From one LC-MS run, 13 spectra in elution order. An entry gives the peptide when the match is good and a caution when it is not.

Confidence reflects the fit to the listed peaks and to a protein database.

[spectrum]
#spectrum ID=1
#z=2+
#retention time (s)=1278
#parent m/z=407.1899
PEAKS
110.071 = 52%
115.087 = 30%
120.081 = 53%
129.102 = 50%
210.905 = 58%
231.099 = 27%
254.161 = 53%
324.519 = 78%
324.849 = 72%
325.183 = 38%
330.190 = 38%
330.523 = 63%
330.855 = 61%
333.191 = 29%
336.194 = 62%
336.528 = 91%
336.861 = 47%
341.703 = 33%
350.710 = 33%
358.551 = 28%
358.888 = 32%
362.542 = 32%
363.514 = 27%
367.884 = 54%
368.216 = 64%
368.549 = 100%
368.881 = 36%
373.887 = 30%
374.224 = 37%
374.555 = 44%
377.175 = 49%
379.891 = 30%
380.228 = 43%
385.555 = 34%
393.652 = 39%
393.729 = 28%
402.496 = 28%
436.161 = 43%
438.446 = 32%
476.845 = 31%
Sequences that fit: no reliable match
Observed mass: 812.365 Da

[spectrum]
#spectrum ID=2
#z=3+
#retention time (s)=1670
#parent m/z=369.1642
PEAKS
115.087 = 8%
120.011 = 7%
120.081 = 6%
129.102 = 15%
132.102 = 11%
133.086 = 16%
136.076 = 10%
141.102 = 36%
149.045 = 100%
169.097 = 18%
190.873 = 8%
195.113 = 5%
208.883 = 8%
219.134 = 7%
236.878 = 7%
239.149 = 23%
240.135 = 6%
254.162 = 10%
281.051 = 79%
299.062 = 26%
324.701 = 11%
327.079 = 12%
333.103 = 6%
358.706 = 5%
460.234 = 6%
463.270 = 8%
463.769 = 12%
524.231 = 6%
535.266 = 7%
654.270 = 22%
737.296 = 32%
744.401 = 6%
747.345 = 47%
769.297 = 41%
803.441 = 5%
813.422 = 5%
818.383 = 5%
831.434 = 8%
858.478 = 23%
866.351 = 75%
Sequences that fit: no confident match
Observed mass: 1104.471 Da

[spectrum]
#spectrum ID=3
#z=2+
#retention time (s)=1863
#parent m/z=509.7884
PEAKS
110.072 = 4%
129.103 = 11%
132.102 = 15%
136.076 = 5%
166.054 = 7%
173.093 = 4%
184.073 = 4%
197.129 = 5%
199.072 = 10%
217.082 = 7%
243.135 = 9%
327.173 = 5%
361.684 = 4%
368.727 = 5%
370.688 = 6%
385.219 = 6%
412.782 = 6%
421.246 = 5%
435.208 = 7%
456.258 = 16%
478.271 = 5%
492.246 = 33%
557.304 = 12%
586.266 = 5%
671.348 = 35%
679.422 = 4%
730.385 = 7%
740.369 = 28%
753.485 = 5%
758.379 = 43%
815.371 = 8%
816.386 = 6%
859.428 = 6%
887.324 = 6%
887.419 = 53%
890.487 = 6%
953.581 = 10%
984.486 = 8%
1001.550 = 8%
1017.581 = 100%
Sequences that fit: no confident match
Observed mass: 1017.562 Da
Some peaks fit a peptide that may have been co-isolated: REVATNSEL (2+), giving 132.102 y1, 385.219 b3, 456.258 b4, 557.304 b5, 671.348 b6, 758.379 b7, 887.419 b8

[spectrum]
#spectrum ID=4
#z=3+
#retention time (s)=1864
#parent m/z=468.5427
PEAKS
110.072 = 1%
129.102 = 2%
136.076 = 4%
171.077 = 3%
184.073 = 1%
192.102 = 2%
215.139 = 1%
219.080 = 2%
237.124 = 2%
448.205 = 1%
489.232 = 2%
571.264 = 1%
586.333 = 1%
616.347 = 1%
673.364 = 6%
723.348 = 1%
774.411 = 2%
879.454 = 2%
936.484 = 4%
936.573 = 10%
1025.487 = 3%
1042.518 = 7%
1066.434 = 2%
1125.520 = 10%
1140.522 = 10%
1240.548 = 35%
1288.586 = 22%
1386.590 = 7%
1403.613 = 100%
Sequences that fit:
  DMDRYGGRDRY (0.80)
Observed mass: 1402.606 Da
Marked peaks: 136.076 Y immonium, 219.080 a2, 723.348 y6, 1025.487 y8-NH3, 1042.518 y8, 1066.434 b9, 1140.522 y9-NH3, 1288.586 y10, 1403.613 parent

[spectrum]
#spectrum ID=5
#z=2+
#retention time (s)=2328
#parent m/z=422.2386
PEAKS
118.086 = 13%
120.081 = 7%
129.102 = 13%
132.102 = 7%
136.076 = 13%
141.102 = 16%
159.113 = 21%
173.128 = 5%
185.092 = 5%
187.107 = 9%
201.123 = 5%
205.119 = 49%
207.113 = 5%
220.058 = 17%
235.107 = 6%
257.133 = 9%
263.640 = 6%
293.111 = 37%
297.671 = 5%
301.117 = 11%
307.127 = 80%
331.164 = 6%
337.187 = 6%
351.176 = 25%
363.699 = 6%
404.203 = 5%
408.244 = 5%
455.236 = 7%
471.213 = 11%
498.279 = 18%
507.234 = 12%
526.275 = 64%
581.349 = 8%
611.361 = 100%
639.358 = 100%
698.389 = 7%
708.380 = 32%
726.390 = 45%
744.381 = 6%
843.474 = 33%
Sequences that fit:
  SPRNALSV (0.90)
Formula: C35H62N12O12
Mass error: +1.9 ppm
Bond coverage: 5 of 7
Protein: Transcription factor HIVEP2 (HIVEP2, P31629)
Observed mass: 842.463 Da
Marked peaks: 118.086 y1, 173.128 internal-LS-CO, 185.092 b2, 187.107 y2-H2O, 201.123 internal-LS, 205.119 y2, 263.640 b5^2, 363.699 b7^2, 455.236 b4, 498.279 a5, 526.275 b5, 611.361 a6, 639.358 b6, 708.380 b7-H2O, 726.390 b7, 843.474 parent

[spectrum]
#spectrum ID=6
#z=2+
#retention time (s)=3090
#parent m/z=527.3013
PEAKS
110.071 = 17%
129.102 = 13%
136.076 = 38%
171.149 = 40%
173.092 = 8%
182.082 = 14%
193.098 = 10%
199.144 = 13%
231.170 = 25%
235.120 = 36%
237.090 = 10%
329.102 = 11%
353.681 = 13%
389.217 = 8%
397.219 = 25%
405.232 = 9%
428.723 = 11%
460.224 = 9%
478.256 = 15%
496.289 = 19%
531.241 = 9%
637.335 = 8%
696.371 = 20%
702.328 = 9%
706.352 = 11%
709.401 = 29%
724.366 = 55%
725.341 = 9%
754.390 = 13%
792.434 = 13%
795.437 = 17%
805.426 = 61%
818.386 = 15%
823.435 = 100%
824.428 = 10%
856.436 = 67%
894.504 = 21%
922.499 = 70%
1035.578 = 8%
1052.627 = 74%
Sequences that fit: no reliable match
Observed mass: 1052.588 Da

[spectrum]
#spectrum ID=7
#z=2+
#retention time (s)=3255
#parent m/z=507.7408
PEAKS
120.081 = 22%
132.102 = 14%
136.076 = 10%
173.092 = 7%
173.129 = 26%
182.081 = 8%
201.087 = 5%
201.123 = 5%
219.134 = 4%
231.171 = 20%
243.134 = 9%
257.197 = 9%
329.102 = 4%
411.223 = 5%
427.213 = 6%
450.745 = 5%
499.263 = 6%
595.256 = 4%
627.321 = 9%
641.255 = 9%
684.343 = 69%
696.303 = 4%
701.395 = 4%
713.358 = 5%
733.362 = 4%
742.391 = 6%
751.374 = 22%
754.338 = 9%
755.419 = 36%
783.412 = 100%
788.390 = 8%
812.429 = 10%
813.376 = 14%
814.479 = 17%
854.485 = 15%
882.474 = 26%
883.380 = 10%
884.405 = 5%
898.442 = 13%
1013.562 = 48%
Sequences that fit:
  GETHTDIEL (0.75)
Observed mass: 1013.467 Da
Marked peaks: 132.102 y1, 243.134 y2-H2O, 641.255 b6, 754.338 b7, 883.380 b8

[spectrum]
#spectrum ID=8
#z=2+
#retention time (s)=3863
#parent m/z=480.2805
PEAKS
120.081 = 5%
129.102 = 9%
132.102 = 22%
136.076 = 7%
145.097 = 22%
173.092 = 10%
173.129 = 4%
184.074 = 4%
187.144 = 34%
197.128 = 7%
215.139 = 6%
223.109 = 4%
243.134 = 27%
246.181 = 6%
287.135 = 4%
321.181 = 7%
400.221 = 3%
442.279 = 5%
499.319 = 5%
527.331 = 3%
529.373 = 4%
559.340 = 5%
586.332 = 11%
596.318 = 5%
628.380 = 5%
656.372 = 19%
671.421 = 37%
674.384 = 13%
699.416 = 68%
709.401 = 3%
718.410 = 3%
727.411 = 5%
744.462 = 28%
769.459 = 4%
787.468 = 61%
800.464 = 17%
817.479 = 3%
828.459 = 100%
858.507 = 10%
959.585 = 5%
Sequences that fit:
  TAIRSGLEL (0.98)
Formula: C41H74N12O14
Mass error: +1.8 ppm
Bond coverage: 7 of 8
Protein: Sister chromatid cohesion protein PDS5 homolog A (PDS5A, Q29RF7)
Observed mass: 958.546 Da
Marked peaks: 132.102 y1, 145.097 a2, 173.092 b2, 243.134 y2-H2O, 442.279 b4, 586.332 b6, 656.372 y6-H2O, 671.421 a7, 674.384 y6, 699.416 b7, 769.459 y7-H2O, 787.468 y7, 800.464 a8, 828.459 b8, 858.507 y8

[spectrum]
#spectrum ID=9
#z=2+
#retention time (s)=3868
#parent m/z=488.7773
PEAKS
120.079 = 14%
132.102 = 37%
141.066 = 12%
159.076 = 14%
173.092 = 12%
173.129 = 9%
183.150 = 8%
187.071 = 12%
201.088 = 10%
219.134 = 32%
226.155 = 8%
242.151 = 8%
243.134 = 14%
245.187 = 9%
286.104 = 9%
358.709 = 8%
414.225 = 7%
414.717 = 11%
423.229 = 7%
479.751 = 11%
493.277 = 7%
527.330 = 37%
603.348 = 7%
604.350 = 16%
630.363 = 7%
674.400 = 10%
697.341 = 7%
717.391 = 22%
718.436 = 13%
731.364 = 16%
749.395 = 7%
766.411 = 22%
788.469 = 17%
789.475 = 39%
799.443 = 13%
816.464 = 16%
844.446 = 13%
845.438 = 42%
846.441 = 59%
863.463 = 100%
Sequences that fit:
  LPKSFGSQL (0.90)
Formula: C45H73N11O13
Mass error: +1.1 ppm
Bond coverage: 5 of 8
Protein: Protein FAM13A (FAM13A, O94988)
Observed mass: 975.540 Da
Marked peaks: 120.079 F immonium, 132.102 y1, 183.150 a2, 226.155 internal-PK, 242.151 y2-H2O, 243.134 y2-NH3, 414.225 b8-H2O^2, 414.717 b8-NH3^2, 423.229 b8^2, 630.363 b6, 717.391 b7, 749.395 y7-NH3, 766.411 y7, 845.438 b8, 846.441 y8-NH3, 863.463 y8

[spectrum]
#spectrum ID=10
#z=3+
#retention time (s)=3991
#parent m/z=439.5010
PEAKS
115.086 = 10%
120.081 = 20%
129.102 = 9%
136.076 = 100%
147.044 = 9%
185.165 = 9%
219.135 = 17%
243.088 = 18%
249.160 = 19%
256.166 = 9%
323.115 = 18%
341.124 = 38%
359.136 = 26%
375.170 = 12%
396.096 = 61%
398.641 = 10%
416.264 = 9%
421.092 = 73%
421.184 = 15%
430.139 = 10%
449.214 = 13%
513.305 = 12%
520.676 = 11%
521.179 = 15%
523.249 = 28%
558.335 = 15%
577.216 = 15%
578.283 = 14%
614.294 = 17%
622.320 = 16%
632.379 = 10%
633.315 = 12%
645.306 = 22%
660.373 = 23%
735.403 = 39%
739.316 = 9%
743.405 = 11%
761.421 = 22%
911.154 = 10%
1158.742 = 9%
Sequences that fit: unidentified
Observed mass: 1315.481 Da

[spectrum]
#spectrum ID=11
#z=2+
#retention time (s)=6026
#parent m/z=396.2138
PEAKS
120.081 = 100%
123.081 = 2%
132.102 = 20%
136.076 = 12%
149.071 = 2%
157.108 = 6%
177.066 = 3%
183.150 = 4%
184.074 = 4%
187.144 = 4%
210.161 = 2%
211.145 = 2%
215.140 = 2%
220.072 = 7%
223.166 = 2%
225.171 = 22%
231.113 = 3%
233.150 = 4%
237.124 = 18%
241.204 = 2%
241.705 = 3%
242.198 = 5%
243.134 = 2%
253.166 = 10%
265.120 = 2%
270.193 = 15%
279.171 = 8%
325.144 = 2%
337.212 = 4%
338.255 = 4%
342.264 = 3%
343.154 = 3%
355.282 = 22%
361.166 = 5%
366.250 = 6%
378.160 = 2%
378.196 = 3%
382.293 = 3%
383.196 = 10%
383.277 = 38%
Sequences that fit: not identified
Observed mass: 790.413 Da

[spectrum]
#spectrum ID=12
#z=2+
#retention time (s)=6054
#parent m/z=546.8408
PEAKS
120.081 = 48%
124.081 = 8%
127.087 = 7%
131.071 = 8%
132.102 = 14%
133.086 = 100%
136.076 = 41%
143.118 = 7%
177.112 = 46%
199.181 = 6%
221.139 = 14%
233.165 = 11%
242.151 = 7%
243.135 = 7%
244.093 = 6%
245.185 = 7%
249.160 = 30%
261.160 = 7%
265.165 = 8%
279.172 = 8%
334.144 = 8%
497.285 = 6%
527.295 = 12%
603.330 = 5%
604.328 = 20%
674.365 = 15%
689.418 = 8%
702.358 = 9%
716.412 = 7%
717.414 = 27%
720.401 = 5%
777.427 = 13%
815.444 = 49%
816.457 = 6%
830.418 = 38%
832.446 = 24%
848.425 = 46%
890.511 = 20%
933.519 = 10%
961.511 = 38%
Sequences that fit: no reliable match
Observed mass: 1091.667 Da

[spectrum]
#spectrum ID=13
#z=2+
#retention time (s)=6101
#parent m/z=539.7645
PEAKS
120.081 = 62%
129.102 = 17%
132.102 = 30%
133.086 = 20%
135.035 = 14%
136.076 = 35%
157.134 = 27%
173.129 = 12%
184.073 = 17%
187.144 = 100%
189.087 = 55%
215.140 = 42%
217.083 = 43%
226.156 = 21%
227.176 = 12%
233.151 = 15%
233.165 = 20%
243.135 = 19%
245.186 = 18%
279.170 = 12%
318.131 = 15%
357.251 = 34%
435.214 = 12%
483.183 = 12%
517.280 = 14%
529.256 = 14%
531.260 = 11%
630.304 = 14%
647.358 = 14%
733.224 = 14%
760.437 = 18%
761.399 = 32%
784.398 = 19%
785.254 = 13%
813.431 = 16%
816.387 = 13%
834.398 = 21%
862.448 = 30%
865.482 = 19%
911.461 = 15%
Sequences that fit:
  SETPFHFTL (0.85)
Formula: C51H71N11O15
Mass error: +1.2 ppm
Bond coverage: 5 of 8
Protein: TP53-binding protein 1 (TP53BP1, Q12888)
Observed mass: 1077.514 Da
Marked peaks: 120.081 F immonium, 132.102 y1, 189.087 a2, 215.140 y2-H2O, 217.083 b2, 233.151 y2, 318.131 b3, 517.280 y4, 529.256 internal-PFHF, 630.304 internal-PFHFT, 761.399 y6, 862.448 y7

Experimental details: Source organism: Homo sapiens. The sample: material: primary tumor tissue (colon); clinical group: colorectal adenocarcinoma; extract: HLA class I peptides (W6/32 immunoprecipitation). No protease step here; the peptides were measured undigested. The experiment used Orbitrap Ascend as its mass spectrometer.